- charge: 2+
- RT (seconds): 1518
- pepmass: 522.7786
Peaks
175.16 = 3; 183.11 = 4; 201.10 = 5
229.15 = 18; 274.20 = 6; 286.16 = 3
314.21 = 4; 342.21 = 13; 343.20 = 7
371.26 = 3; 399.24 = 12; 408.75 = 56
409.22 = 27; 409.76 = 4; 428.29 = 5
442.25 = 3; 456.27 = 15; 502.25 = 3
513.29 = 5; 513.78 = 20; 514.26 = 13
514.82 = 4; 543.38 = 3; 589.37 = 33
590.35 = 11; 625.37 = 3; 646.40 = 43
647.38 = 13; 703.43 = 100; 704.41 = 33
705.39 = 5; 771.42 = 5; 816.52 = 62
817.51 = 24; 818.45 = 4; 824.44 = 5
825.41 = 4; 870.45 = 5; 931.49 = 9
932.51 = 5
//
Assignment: IDIGGPSMVR
Confidence: 99%
Alternatives: none close
Mods: none
Theoretical neutral mass: 1043.5434 Da
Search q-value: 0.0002
Measured neutral mass: 1043.543 Da
Stretches of unproven order: P6-M8
Fragment assignments:
y7	703.43
y8	816.52
y8^2	408.75
y6	646.40
y5	589.37
y7+i	704.41
y8+i	817.51
precursor-H2O^2	513.78
b2	229.15
b5	456.27
y6+i	647.38
b3	342.21
b4	399.24
y5+i	590.35
y9	931.49
y2	274.20
b9	870.45
y9+i	932.51
a5	428.29
a2	201.10
b8	771.42
a3	314.21
a4	371.26
y5-H2O^2	286.16
y1	175.16

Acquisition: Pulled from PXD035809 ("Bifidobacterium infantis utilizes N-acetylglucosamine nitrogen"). Organisms in this study: Bifidobacterium longum subsp. infantis and Bifidobacterium longum subsp. infantis ATCC 15697 = JCM 1222 = DSM 20088. Recorded for this sample: strain: ATCC 15697 (UMA 272); material: cells; medium: modified MRS with L-cysteine 0.03% only; time: mid-exponential phase. Digestion: trypsin. Spectra were acquired on Orbitrap Fusion. Fragment tolerance: 0.5 m/z.